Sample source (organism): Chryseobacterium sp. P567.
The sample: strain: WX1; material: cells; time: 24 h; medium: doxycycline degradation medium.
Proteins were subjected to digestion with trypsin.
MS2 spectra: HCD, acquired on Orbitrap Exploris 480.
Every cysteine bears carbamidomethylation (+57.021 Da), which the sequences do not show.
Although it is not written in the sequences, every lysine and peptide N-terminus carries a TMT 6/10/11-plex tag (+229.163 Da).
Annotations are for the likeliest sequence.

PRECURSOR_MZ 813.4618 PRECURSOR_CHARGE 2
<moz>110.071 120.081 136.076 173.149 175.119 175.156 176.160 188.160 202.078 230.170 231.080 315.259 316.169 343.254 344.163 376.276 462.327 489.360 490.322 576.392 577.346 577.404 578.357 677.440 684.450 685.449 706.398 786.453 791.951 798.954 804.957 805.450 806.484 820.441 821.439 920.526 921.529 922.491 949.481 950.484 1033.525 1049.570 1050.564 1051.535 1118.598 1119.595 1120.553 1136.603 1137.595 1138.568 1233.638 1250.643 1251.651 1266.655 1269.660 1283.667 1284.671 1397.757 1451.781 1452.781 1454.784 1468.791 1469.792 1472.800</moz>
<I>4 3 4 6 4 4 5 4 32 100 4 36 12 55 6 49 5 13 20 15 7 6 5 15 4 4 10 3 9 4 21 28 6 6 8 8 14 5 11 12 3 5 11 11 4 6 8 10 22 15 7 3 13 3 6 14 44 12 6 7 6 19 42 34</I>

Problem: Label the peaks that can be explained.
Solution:
- y1, 376.276
- y2, 489.360
- y3, 576.392
- y4, 677.440
- y5, 806.484
- y6, 920.526
- y7, 1049.570
- y8, 1136.603
- y9, 1283.667
- b1, 343.254
- b2, 490.322
- b4, 706.398
- b5, 820.441
- b6, 949.481
- b9, 1250.643
- y8-H2O, 1118.598
- a1, 315.259
- a2, 462.327
- Imm-F, 120.081
- tag ion, 230.170
- b6 M+1, 950.484

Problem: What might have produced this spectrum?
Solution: IFSENETSIK - 0.99

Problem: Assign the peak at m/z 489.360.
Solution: The signal at m/z 489.360 corresponds to y2, namely the last 2 residues (IK), charge 1+.